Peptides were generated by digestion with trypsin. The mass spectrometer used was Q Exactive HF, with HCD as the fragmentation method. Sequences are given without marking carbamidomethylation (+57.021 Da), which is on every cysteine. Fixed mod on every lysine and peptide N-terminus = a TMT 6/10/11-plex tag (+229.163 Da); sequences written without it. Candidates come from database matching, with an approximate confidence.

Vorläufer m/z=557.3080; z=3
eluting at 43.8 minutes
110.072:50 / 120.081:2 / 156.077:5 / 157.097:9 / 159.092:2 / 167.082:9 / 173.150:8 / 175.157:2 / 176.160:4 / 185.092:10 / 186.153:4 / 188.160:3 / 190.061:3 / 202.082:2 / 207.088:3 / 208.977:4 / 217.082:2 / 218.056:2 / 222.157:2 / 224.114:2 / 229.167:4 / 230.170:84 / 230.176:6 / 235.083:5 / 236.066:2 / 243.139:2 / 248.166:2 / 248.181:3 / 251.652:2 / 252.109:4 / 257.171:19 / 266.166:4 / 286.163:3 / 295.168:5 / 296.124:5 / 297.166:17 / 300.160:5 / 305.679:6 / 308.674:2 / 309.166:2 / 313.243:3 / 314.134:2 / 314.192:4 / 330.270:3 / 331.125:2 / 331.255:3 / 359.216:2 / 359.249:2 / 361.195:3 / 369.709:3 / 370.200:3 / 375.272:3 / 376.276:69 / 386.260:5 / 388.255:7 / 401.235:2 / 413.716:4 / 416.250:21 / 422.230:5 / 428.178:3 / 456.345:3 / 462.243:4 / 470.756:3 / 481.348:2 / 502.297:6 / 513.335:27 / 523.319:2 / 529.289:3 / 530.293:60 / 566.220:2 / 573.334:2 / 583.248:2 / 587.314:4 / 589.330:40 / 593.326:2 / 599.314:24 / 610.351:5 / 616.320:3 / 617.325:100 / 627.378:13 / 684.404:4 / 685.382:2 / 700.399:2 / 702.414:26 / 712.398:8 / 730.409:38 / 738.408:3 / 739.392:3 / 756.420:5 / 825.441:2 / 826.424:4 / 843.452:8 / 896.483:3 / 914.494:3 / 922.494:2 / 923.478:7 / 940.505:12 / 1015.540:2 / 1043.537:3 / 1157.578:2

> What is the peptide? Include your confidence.
WNSLPSENHK
How sure: confident, 99%

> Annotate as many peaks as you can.
110.07,imm(H)
157.10,PS-28 internal
159.09,imm(W)
167.08,PS-18 internal
185.09,PS internal
202.08,NS internal
217.08,SE internal
224.11,NH-28 internal
230.17,intact tag
252.11,NH internal
257.17,y2^2
296.12,PSE-18 internal
305.68,y3-17^2
314.13,PSE internal
314.19,y3^2
331.13,SEN internal
359.25,y1-17
369.71,y4-18^2
370.20,y4-17^2
376.28,y1
388.26,a1
413.72,y5-17^2
416.25,b1
422.23,y5^2
428.18,PSEN internal
462.24,y6-17^2
470.76,y6^2
502.30,a2
513.34,y2
530.29,b2
589.33,a3
599.31,b3-18
610.35,y3-17
617.33,b3
627.38,y3
702.41,a4
712.40,b4-18
730.41,b4
738.41,y4-18
739.39,y4-17
756.42,y4
825.44,y5-18
826.42,y5-17
843.45,y5
896.48,b6-18
914.49,b6
922.49,y6-18
923.48,y6-17
940.51,y6
1015.54,a7
1043.54,b7
1157.58,b8

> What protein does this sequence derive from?
Mitochondrial import receptor subunit TOM34 (TOMM34, Q15785), residues 158 to 167.

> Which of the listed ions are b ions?
b1, b2, b3, b4, b6, b7 and b8.